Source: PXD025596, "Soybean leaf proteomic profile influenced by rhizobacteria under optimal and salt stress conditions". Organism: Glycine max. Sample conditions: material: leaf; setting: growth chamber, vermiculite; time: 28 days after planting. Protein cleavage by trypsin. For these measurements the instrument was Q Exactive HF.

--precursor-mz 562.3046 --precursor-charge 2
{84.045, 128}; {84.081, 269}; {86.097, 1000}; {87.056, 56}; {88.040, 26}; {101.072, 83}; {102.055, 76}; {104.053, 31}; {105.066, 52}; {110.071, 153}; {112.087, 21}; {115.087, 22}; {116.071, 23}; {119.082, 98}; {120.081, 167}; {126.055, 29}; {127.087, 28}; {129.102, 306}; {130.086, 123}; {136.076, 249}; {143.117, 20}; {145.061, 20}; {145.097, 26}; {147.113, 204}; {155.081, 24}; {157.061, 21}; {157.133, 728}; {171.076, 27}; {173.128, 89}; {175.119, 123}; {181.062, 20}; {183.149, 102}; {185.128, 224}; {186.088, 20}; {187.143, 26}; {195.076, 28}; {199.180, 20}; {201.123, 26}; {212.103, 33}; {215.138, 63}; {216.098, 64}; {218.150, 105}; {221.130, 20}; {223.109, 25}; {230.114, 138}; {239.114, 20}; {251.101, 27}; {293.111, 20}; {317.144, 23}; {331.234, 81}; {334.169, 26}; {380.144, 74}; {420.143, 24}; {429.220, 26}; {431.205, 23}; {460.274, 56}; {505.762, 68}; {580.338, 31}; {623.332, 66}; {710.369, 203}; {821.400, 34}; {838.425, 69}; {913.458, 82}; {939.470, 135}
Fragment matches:
147.113  y1+
218.150  y2+
331.234  y3+
460.274  y4+
623.332  y5+
710.369  y6+
838.425  y7+
939.470  y8+
185.128  b2+
129.102  y1-H2O+
130.086  y1-NH3+
201.123  y2-NH3+
821.400  y7-NH3+
157.133  a2+
187.143  internal IT-CO
212.103  internal TQ-H2O
215.138  internal IT
216.098  internal QS
223.109  internal SY-CO
230.114  internal TQ
251.101  internal SY
293.111  internal YE
317.144  internal TQS
380.144  internal SYE
84.045  immonium E-H2O
84.081  immonium K-NH3
86.097  immonium L/I
101.072  immonium Q
102.055  immonium E
136.076  immonium Y
Matches:
1. AITQSYELAK - 99%
Mods: none
Elemental formula: C50H82N12O17
Calculated monoisotopic mass: 1122.5921 Da
Precursor error: +2.3 ppm
Intensity explained: 75%
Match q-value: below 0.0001
From protein: Short-chain dehydrogenase/reductase (LOC100804943, I1KIE4)
Location: 123-132
Neutral mass: 1122.595 Da